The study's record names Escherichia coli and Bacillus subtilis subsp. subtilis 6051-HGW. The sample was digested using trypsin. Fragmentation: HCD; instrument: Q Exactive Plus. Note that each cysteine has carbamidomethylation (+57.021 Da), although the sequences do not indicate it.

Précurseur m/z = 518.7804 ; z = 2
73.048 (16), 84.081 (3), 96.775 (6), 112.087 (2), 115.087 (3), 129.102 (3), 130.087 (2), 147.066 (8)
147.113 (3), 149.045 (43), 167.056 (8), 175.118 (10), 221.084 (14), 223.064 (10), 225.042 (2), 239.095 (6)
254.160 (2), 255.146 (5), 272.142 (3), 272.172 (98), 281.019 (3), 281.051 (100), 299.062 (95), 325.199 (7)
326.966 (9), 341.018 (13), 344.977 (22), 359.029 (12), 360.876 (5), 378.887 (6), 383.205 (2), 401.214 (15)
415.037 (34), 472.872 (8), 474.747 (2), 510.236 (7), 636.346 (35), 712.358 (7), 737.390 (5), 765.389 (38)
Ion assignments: 175.12 (y(1)), 272.17 (y(2)), 401.21 (y(3)), 712.36 (y(6)), 325.20 (b(3)), 636.35 (b(6)), 765.39 (b(7)), 254.16 (y(2)-H2O), 255.15 (y(2)-NH3), 383.21 (y(3)-H2O), 474.75 (y(8)-NH3²⁺), 737.39 (a(7)), 112.09 (imm(R-NH3))
Best candidate: APRPVDEPR [confident]
Formula: C44H73N15O14; Precursor error: +0.1 ppm; Explained intensity: 34%; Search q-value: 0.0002; Protein: ATP-dependent zinc metalloprotease FtsH (ftsH, Q8X9L0); Residues: 621-629; Neutral mass: 1035.546 Da